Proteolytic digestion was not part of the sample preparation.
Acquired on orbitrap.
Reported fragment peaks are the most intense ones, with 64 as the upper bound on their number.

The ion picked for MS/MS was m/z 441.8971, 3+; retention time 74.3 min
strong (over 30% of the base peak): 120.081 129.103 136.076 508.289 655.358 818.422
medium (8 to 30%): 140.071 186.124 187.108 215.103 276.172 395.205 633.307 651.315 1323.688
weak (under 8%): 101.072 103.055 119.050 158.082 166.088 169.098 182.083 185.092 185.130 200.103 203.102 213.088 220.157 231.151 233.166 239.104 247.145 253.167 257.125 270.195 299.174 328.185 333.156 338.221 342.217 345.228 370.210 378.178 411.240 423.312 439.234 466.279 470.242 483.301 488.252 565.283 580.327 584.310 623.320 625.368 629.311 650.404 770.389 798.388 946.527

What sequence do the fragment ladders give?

The neutral mass is 1322.669 Da for the 3+ precursor at m/z 441.8971.

y series (read from the C-terminus; start 19.018, water plus a proton):
y1 182.083: +163.065 = Y
y2 239.104: +57.021 = G
y3 395.205: +156.101 = R
y4 508.289: +113.084 = L/I
y5 655.358: +147.069 = F
y6 818.422: +163.064 = Y
y7 946.527: +128.105 = K
From the last y ion up to MH+: 377.15 = a gap that this step does not resolve

From these steps alone: <gap 377.15>KYFLRGY. L = Leu or Ile.

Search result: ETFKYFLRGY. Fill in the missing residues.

377.15 Da is ETF, whose residues add up to 377.159.
The peptide's calculated mass is 1322.666 Da.

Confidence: almost certain, 99%
Matched peaks:
* 120.081 = F immonium
* 136.076 = Y immonium
* 182.083 = y1
* 203.102 = a2
* 213.088 = b2-H2O
* 239.104 = y2
* 270.195 = LR internal
* 276.172 = FK internal
* 328.185 = y5++
* 378.178 = y3-NH3
* 395.205 = y3
* 439.234 = FKY internal
* 488.252 = b4-H2O
* 508.289 = y4
* 580.327 = YFLR internal
* 651.315 = b5-H2O
* 655.358 = y5
* 798.388 = b6-H2O
* 818.422 = y6
* 946.527 = y7
* 1323.688 = parent